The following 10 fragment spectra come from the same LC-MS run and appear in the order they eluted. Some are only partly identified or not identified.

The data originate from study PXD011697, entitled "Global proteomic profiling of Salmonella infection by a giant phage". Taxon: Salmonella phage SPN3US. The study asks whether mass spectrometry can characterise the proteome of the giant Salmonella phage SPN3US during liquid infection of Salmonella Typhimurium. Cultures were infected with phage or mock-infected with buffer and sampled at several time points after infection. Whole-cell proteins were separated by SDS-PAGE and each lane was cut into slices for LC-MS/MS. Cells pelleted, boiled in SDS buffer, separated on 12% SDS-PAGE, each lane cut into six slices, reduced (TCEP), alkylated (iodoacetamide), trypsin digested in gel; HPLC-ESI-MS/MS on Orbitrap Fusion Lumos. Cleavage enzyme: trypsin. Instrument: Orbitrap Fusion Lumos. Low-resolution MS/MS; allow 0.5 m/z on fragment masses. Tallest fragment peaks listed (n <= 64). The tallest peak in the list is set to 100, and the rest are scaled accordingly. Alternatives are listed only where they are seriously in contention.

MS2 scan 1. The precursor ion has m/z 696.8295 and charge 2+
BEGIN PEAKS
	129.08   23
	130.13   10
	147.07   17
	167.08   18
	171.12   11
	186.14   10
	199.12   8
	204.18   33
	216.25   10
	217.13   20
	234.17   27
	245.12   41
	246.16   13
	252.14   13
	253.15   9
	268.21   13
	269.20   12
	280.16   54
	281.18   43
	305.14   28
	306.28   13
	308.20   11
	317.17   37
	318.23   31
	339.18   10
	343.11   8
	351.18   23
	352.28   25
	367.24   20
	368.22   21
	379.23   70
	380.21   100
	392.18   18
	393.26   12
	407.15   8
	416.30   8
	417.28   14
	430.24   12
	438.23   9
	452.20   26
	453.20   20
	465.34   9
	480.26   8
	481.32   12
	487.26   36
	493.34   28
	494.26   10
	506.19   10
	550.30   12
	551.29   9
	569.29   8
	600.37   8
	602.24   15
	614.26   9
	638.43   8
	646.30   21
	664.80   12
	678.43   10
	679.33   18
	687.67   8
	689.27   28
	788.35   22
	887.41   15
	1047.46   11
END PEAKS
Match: TPM[Oxidation]C[Carbamidomethyl]VVSN[Deamidated]GPVSK
Confidence in the match: 99%
Also possible: -
Observed mass: 1391.644 Da
Ion assignments: 129.08 (y1-H2O); 147.07 (y1); 171.12 (a2); 199.12 (b2); 217.13 (y2-NH3); 234.17 (y2); 430.24 (y4); 487.26 (y5); 506.19 (b4); 602.24 (y6); 646.30 (y12 2+); 687.67 (parent-H2O 2+); 689.27 (y7); 788.35 (y8); 887.41 (y9); 1047.46 (y10)

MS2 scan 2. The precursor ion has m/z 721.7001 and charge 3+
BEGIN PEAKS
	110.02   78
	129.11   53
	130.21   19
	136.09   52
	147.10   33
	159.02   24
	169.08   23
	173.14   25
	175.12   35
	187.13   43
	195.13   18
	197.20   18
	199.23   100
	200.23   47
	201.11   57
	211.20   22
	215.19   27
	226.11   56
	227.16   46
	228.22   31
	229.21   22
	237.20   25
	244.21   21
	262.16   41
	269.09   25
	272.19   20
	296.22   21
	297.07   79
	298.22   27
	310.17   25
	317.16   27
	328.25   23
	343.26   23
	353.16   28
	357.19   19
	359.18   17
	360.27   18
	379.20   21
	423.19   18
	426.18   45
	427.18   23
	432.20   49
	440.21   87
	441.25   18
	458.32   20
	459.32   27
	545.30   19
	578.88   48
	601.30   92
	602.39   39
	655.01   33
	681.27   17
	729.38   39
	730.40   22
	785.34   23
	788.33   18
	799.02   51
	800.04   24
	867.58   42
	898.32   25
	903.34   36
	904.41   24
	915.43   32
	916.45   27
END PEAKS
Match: LSPMHGTGDLTHWKPIESR via the M+1 peak
Confidence in the match: 99%
Also possible: -
Observed mass: 2162.078 Da (M+1 peak)
Ion assignments: 110.02 (imm. H); 159.02 (imm. W); 173.14 (a2); 175.12 (y1); 201.11 (b2); 262.16 (y2); 423.19 (y10 3+); 458.32 (y7 2+); 578.88 (y15 3+); 601.30 (y5); 602.39 (y5 M+1); 655.01 (y17 3+); 729.38 (y6); 730.40 (y6 M+1); 799.02 (y14 2+); 867.58 (y15 2+); 915.43 (y7)

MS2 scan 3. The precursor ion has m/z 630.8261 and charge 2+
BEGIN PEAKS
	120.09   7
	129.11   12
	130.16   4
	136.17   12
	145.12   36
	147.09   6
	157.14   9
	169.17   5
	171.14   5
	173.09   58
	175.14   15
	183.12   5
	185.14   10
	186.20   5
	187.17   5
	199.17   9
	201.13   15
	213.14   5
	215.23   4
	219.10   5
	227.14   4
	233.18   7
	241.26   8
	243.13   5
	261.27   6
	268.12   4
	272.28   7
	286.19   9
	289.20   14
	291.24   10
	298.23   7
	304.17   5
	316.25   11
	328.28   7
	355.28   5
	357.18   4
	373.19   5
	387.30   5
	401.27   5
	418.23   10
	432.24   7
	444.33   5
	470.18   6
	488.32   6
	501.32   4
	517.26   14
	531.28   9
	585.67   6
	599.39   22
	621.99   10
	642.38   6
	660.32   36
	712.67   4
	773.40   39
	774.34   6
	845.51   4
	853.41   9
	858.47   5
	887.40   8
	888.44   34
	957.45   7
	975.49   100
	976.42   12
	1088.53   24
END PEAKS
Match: TAISDLE[Methyl]VENR
Confidence in the match: 80%
Also possible: TAISDLEVE[Methyl]NR, 10%
These differ only in where the modification sits.
Observed mass: 1259.638 Da
Ion assignments, assuming the first: 145.12 (a2); 157.14 (y1-H2O); 173.09 (b2); 175.14 (y1); 268.12 (b3-H2O); 286.19 (b3); 289.20 (y2); 355.28 (b4-H2O); 373.19 (b4); 387.30 (y6 2+); 401.27 (y3-NH3); 418.23 (y3); 470.18 (b5-H2O); 517.26 (y4); 621.99 (parent-H2O 2+); 642.38 (y5-H2O); 660.32 (y5); 773.40 (y6); 774.34 (y6 M+1); 888.44 (y7); 957.45 (y8-H2O); 975.49 (y8); 976.42 (y8 M+1); 1088.53 (y9)

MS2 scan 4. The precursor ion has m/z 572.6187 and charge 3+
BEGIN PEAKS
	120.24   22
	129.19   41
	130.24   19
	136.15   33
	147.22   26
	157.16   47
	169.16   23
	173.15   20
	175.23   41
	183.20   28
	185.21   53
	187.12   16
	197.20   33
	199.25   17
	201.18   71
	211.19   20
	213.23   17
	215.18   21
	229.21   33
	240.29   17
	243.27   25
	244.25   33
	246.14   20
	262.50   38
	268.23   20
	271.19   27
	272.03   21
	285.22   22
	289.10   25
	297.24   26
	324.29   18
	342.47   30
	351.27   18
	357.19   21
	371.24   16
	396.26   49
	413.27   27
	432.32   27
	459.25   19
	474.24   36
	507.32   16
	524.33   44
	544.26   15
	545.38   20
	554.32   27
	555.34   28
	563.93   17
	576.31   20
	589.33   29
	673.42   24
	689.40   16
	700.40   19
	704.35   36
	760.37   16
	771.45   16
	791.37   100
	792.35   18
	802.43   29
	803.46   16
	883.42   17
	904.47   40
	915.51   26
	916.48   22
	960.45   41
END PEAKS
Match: [Delta:H(2)C(2)]-LGAQQC[Carbamidomethyl]QLSDDSLVR
Confidence in the match: 90%
Also possible: -
Observed mass: 1714.834 Da
Ion assignments: 157.16 (y1-H2O); 169.16 (a2); 175.23 (y1); 197.20 (b2); 268.23 (b3); 396.26 (b4 or y7 2+); 474.24 (y4); 524.33 (b5); 555.34 (b10-H2O 2+); 589.33 (y5); 704.35 (y6); 760.37 (y13 2+); 771.45 (b14 2+); 791.37 (y7); 792.35 (y7 M+1); 904.47 (y8)

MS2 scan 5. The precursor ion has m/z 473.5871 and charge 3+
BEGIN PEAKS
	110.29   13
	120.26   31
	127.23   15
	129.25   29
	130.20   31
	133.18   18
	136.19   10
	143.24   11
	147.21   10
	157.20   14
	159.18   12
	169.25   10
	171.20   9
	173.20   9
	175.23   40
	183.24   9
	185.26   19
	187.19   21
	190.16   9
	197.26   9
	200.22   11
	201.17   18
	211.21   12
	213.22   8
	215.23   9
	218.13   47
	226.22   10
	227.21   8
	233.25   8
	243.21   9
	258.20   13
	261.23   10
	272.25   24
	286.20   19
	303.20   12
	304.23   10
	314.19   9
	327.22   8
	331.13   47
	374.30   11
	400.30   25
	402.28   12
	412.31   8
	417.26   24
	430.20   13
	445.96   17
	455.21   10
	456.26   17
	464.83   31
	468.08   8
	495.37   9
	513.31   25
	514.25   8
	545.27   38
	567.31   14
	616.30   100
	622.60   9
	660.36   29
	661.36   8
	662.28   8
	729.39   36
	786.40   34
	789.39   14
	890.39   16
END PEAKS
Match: [Delta:H(2)C(2)]-MQGSVTEFLKPR
Confidence in the match: 85%
Also possible: -
Observed mass: 1417.739 Da
Ion assignments: 120.26 (imm. F); 130.20 (a1); 175.23 (y1); 272.25 (y2); 286.20 (b2); 400.30 (y3); 430.20 (b4); 445.96 (y7 2+); 468.08 (parent-H2O 3+); 495.37 (y8 2+ or y4-H2O); 513.31 (y4); 514.25 (y4 M+1); 567.31 (y10 2+); 660.36 (y5); 661.36 (y5 M+1); 789.39 (y6); 890.39 (y7)

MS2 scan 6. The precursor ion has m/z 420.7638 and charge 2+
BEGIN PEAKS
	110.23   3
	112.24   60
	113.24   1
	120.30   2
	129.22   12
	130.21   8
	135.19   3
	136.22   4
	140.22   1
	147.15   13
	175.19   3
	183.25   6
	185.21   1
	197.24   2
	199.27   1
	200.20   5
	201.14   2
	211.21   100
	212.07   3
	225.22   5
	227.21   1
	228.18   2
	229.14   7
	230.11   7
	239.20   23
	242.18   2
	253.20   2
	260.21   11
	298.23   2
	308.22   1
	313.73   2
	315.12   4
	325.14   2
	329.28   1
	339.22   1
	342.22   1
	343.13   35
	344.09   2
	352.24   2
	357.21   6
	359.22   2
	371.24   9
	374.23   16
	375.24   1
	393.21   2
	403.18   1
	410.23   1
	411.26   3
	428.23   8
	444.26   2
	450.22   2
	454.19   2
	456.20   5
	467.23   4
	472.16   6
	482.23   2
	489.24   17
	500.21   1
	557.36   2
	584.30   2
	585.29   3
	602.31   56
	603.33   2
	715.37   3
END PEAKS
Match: [Delta:H(2)C(2)]-VIIDNLK
Confidence in the match: 85%
Also possible: -
Observed mass: 839.513 Da
Ion assignments: 129.22 (y1-H2O); 147.15 (y1); 211.21 (a2); 239.20 (b2); 260.21 (y2); 352.24 (b3); 357.21 (y3-NH3); 374.23 (y3); 375.24 (y3 M+1); 467.23 (b4); 472.16 (y4-NH3); 489.24 (y4); 585.29 (y5-NH3); 602.31 (y5); 603.33 (y5 M+1); 715.37 (y6)

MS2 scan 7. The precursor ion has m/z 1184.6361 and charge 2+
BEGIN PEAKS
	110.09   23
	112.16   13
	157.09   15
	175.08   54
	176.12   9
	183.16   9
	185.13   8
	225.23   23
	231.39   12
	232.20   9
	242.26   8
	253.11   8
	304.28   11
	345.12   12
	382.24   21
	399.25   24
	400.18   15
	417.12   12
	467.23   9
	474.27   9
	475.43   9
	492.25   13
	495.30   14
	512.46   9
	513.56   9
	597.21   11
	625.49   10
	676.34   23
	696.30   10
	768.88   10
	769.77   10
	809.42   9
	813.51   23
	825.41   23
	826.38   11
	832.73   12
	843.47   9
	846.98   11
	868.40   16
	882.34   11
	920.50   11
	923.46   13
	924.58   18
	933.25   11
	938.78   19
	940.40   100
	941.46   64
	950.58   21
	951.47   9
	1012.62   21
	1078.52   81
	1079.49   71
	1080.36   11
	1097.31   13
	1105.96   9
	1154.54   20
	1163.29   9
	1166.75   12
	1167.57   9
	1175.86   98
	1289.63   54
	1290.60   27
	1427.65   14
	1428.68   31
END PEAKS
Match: RIELLAEDFSDKHHALFLGR via the M+1 peak
Confidence in the match: 99%
Also possible: -
Observed mass: 2367.258 Da (M+1 peak)
Ion assignments: 110.09 (imm. H); 157.09 (y1-H2O); 175.08 (y1); 242.26 (a2); 253.11 (b2-NH3); 345.12 (y3); 382.24 (b3-NH3); 399.25 (b3); 474.27 (y4-H2O); 492.25 (y4); 495.30 (b4-NH3); 625.49 (b5); 676.34 (y6); 696.30 (b6); 813.51 (y7); 825.41 (b7); 826.38 (b7 M+1); 923.46 (b8-NH3); 940.40 (b8); 941.46 (b8 M+1); 950.58 (y8); 951.47 (y8 M+1); 1078.52 (y9); 1105.96 (y19 2+); 1289.63 (b11); 1290.60 (b11 M+1); 1427.65 (y12)

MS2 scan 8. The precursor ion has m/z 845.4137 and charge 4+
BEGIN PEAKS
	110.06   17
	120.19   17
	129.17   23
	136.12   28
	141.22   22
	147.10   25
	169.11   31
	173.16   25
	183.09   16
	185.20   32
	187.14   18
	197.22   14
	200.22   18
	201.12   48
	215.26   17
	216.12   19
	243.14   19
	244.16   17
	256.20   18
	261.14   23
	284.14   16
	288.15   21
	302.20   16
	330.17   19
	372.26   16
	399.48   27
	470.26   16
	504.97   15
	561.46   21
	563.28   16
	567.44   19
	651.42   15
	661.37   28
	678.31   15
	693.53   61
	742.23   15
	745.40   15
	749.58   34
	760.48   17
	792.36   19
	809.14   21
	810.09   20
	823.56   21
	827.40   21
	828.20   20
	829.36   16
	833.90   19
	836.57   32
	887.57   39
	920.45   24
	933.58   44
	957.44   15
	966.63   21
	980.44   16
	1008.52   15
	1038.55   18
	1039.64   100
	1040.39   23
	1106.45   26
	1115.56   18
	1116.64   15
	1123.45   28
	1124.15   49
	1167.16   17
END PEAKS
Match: VTGETNTDDLSPAPDAW[Dioxidation]SRPDIPLHAQAMLK
Confidence in the match: 35%
Also possible: -
Observed mass: 3377.626 Da
Ion assignments: 110.06 (imm. H); 129.17 (y1-H2O); 147.10 (y1); 173.16 (a2); 183.09 (b2-H2O); 201.12 (b2); 243.14 (y2-NH3); 470.26 (b5-H2O); 504.97 (y9 2+); 561.46 (y10 2+); 661.37 (y6); 693.53 (y18 3+); 745.40 (y13 2+); 749.58 (y20 3+); 933.58 (y16 2+); 1008.52 (y9); 1039.64 (y18 2+); 1123.45 (y20 2+); 1167.16 (y21 2+)

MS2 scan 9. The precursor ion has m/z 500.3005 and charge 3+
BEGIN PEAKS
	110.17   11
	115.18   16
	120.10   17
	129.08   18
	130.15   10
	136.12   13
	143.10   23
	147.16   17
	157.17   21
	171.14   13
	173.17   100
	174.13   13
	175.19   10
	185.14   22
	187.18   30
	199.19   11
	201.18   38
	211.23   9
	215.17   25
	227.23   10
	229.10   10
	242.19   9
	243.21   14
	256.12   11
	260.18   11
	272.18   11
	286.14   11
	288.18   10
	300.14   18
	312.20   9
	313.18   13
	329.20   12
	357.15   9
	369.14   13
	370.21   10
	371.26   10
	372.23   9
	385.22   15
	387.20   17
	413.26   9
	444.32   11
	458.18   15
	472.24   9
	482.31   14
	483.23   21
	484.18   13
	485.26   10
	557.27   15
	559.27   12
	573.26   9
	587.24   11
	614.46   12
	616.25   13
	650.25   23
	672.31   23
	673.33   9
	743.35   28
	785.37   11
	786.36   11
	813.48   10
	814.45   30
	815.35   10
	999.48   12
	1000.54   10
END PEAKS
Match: SLADIGEALK[Carbamidomethyl]AIIK
Confidence in the match: 75%
Also possible: -
Observed mass: 1497.880 Da
Ion assignments: 129.08 (y1-H2O); 147.16 (y1); 173.17 (a2); 187.18 (y3 2+); 201.18 (b2); 242.19 (y2-H2O); 243.21 (y2-NH3); 260.18 (y2); 272.18 (b3); 369.14 (b4-H2O); 387.20 (b4); 444.32 (y4); 482.31 (b5-H2O); 557.27 (b6); 614.46 (y11 2+); 650.25 (y12 2+); 813.48 (y7); 999.48 (y9)

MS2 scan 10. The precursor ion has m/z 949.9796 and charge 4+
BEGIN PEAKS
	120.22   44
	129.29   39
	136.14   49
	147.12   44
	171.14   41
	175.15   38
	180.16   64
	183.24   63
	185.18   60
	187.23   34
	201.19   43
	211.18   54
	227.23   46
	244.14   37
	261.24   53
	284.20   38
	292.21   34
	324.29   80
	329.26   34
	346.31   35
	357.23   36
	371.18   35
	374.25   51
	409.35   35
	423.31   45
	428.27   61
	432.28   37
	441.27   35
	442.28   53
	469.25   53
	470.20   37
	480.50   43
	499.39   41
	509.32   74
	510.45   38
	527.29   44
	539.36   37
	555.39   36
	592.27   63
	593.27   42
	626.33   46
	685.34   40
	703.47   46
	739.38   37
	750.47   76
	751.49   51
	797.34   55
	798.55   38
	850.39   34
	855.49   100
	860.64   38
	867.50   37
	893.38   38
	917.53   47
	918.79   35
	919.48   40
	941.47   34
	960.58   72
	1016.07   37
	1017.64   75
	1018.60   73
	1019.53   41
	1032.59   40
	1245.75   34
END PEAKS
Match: LTGTTEAGSTVVIKDSLGN[Deamidated]TLGSGTAGDDGTFSIGISPAK
Confidence in the match: 20%
Also possible: ALADC[Carbamidomethyl]EPMLASFYHATLLKHENLGSALSYM[Oxidation]LANK via the M+1 peak, 5%
Another sequence also explains some of the peaks.
Observed mass: 3795.889 Da
Ion assignments, assuming the first: 120.22 (imm. F); 147.12 (y1); 187.23 (a2); 244.14 (a3); 685.34 (y7); 919.48 (y9 or b10); 1245.75 (b27 2+)